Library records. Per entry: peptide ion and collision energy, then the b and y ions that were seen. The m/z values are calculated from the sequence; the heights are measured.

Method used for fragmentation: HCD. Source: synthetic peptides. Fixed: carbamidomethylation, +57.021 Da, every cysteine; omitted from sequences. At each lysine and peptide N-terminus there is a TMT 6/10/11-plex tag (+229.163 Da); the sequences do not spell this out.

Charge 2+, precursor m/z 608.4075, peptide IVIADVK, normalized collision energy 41
343.254 100 b1
376.276 53 y1
442.323 71 b2
475.344 77 y2
555.407 26 b3
590.371 17 y3
626.444 10 b4
661.408 21 y4
741.471 30 b5
774.492 13 y5
840.539 2 b6
873.561 9 y6

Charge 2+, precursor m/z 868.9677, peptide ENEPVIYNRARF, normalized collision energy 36
322.187 7 y2
359.213 60 b1
393.224 13 y3
473.256 47 b2
549.326 13 y4
568.322 20 y9^2+
602.298 100 b3
672.859 13 b9^2+
689.865 20 y11^2+
699.351 13 b4
786.428 60 b11^2+
798.419 33 b5
911.504 33 b6
1074.567 13 b7
1135.637 27 y9
1344.711 7 b9
1415.748 7 b10

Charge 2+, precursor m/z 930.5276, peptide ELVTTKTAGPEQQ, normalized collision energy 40
147.076 6 y1
275.135 6 y2
359.213 100 b1
472.297 81 b2
501.230 8 y4
558.252 4 y5
565.863 18 b6^2+
571.365 50 b3
616.387 21 b7^2+
651.905 15 b8^2+
672.413 22 b4
680.416 20 b9^2+
728.942 1 b10^2+
730.337 1 y7
773.461 10 b5
793.464 10 b11^2+
857.493 4 b12^2+
1087.594 3 y8
1130.719 6 b6
1188.642 3 y9
1231.766 2 b7
1289.690 3 y10
1302.803 2 b8
1359.825 2 b9
1501.842 1 y12

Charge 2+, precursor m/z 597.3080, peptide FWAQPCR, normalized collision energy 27
175.119 70 y1
377.239 73 b1
432.202 34 y3
560.261 13 y4
563.318 29 b2
631.298 29 y5
634.355 42 b3
762.414 100 b4
817.377 53 y6
1019.497 17 b6

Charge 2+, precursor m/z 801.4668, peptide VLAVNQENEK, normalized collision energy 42
329.239 100 b1
376.276 63 y1
442.323 75 b2
505.318 15 y2
513.360 80 b3
612.428 22 b4
619.361 25 y3
726.471 16 b5
748.404 10 y4
854.530 5 b6
876.462 8 y5
983.572 6 b7
990.505 12 y6
1089.574 5 y7
1160.611 9 y8

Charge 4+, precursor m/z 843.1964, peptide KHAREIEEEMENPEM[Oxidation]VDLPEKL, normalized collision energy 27
358.231 33 y4^2+
414.773 4 y5^2+
489.360 6 y2
614.326 4 b11^3+
618.402 6 y3
652.340 12 b12^3+
684.691 4 b13^3+
708.386 10 y10^2+
715.455 100 y4
726.422 2 b8^2+
727.705 29 b14^3+
776.717 37 b15^3+
790.943 4 b9^2+
809.740 12 b16^3+
828.539 12 y5
848.082 92 b17^3+
856.464 4 b10^2+
885.777 12 b18^3+
920.985 10 b11^2+
943.566 22 y6
978.006 45 b12^2+
1042.635 8 y7
1091.054 12 b14^2+
1164.572 6 b15^2+
1189.670 4 y8
1271.620 14 b17^2+
1328.162 8 b18^2+

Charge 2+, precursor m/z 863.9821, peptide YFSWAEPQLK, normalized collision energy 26
376.276 28 y1
393.234 27 b1
489.360 7 y2
540.302 22 b2
617.418 3 y3
627.334 18 b3
714.471 100 y4
813.413 21 b4
843.514 22 y5
884.450 23 b5
914.551 28 y6
1013.493 81 b6
1100.630 14 y7
1187.662 22 y8
1238.604 7 b8
1334.731 20 y9
1351.688 15 b9

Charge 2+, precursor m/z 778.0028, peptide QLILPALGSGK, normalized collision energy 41
358.229 86 b1
376.276 11 y1
433.297 15 y2
471.313 100 b2
520.329 13 y3
577.351 30 y4
584.397 79 b3
690.435 19 y5
697.481 33 b4
761.472 10 y6
794.534 1 b5
858.525 77 y7
865.571 4 b6
971.609 19 y8
978.655 2 b7
1084.693 5 y9
1197.777 4 y10

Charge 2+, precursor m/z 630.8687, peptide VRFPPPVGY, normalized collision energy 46
182.081 15 y1
239.103 4 y2
329.239 13 b1
338.171 2 y3
365.234 55 b4^2+
413.760 100 b5^2+
435.224 7 y4
462.287 23 b6^2+
485.340 18 b2
511.821 1 b7^2+
532.277 22 y5
629.329 8 y6
632.408 5 b3
729.461 2 b4
923.566 1 b6
932.499 1 y8

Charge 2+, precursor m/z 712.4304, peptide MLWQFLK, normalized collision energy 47
361.211 100 b1
376.276 37 y1
474.295 56 b2
489.360 18 y2
636.428 15 y3
660.374 19 b3
764.487 6 y4
788.433 17 b4
935.501 3 b5
950.566 3 y5
1063.650 1 y6

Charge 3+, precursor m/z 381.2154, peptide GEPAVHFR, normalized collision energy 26
175.119 12 y1
230.127 51 y3^2+
279.661 14 y4^2+
287.192 4 b1
315.180 2 y5^2+
322.187 35 y2
363.706 19 y6^2+
410.729 3 b6^2+
416.234 100 b2
459.246 97 y3
513.287 9 b3
558.315 40 y4
584.324 92 b4
629.352 15 y5
683.393 21 b5
726.405 4 y6

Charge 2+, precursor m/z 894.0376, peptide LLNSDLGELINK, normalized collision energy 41
343.254 100 b1
376.276 43 y1
456.338 41 b2
490.319 57 y2
570.381 27 b3
603.403 25 y3
657.413 9 b4
716.487 18 y4
772.440 67 b5
845.529 5 y5
885.524 15 b6
902.551 14 y6
942.546 14 b7
1015.635 12 y7
1071.588 34 b8
1130.662 3 y8
1184.672 12 b9
1217.694 4 y9
1297.756 4 b10
1331.737 4 y10
1411.799 2 b11
1444.821 3 y11

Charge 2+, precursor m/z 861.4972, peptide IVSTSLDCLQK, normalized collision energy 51
343.254 100 b1
376.276 19 y1
442.323 36 b2
504.334 7 y2
529.355 20 b3
617.418 2 y3
630.402 7 b4
717.434 6 b5
777.449 1 y4
945.545 4 b7